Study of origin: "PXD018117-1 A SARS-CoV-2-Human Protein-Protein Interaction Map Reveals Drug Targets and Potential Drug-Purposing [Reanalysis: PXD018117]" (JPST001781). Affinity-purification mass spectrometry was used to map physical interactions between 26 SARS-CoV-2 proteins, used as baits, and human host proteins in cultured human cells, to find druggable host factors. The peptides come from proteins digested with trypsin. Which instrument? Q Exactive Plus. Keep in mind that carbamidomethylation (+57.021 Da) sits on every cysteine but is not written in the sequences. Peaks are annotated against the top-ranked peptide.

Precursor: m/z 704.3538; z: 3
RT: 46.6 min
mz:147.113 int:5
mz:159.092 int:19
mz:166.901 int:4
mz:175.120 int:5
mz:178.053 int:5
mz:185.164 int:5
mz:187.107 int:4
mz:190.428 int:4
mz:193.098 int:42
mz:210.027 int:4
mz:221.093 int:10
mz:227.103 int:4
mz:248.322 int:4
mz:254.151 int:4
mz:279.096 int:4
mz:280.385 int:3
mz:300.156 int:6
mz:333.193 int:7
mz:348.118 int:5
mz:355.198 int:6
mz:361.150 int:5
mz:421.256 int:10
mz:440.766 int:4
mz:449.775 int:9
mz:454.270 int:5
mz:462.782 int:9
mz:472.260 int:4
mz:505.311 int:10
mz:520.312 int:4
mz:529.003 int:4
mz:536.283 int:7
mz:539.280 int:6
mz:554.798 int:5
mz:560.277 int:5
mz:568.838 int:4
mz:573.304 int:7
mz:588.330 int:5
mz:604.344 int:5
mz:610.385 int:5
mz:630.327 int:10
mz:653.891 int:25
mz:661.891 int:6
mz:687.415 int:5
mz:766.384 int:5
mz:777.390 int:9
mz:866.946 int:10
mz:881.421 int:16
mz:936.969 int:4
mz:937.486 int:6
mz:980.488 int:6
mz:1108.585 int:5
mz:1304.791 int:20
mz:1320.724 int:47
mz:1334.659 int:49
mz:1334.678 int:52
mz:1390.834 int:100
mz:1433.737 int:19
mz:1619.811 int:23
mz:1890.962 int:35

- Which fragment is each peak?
  175.120: y1 +R
421.256: y3 +VF
536.283: y4 +D
766.384: y6 +MV
881.421: y7 +D
980.488: y8 +V
1108.585: y9 +K
554.798: y9^2+
1334.678: y11 +PE
1433.737: y12 +V
1619.811: y14 +AD
866.946: y15^2+ +L
1890.962: y17 +GT
221.093: b2 +GY
777.390: b8
936.969: y17-18^2+
937.486: y17-17^2+
361.150: b4-18
193.098: a2
300.156: int(LAD)
355.198: int(PEK)
454.270: int(VPEK)

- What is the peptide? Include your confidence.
  GYGTLADVPEKVDMVDVFR
Chance of being right: 0.99

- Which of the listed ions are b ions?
  b2 and b8.

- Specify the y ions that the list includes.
  y1, y3, y4, y6, y7, y8, y9, y11, y12, y14, y15 and y17.

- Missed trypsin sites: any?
  Missed sites: 1, after K11.